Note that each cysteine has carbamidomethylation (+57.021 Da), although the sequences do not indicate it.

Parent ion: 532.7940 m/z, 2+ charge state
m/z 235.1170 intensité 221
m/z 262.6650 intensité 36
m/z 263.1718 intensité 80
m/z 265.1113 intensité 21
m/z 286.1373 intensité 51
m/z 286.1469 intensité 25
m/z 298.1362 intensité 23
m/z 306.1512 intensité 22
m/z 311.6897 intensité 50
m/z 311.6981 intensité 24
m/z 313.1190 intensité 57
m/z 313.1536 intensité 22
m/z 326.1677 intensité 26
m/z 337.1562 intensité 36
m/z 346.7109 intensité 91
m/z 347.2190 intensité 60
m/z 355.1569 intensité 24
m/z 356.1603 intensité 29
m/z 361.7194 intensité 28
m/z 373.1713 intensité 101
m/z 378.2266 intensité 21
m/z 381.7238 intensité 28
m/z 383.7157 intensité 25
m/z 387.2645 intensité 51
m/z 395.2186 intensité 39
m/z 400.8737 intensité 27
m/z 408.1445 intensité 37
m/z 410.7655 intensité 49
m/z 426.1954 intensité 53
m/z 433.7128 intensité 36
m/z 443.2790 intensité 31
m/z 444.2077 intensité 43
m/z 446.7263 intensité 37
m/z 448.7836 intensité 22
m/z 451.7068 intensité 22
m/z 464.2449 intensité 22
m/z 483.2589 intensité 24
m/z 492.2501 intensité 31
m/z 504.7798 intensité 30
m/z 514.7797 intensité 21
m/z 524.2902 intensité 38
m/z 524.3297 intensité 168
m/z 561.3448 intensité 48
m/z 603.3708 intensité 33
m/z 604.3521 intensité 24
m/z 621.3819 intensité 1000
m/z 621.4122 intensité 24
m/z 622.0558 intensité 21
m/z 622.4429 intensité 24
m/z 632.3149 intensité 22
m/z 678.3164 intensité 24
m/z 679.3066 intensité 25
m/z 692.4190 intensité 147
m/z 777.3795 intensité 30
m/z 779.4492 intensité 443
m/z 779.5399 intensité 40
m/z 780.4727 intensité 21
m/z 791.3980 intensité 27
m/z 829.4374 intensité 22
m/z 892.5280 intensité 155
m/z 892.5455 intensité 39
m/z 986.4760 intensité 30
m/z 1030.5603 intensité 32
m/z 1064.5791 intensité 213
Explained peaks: 387.26 y(3), 524.33 y(4), 621.38 y(5), 692.42 y(6), 346.71 y(6)^2, 779.45 y(7), 892.53 y(8), 286.14 b(3), 373.17 b(4), 444.21 b(5), 678.32 b(7), 777.38 b(8), 604.35 y(5)-NH3, 381.72 y(7)-NH3^2, 355.16 b(4)-H2O, 426.20 b(5)-H2O, 524.29 parent-NH3^2, 1064.58 parent, 235.12 internal PH
Leading candidate: GDLSAPHVIR - secure
Formula: C46H77N15O14; Calculated monoisotopic mass: 1063.5774 Da; Precursor error: -3.7 ppm; Protein: Glutamate--tRNA ligase (gltX, Q9A721); Observed mass: 1063.573 Da; Peptide ends: one end was not made by the enzyme; Residues whose order the peaks leave open: G1-D2, I9-R10

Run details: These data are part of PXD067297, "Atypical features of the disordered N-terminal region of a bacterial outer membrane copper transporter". The sample material stems from Caulobacter vibrioides NA1000. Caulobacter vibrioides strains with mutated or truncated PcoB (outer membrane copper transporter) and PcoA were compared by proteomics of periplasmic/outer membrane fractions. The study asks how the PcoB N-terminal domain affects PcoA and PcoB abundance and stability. The sample: strain: NA1000; medium: PYE. Proteolysis was carried out with trypsin. Analysis was carried out on timsTOF Pro.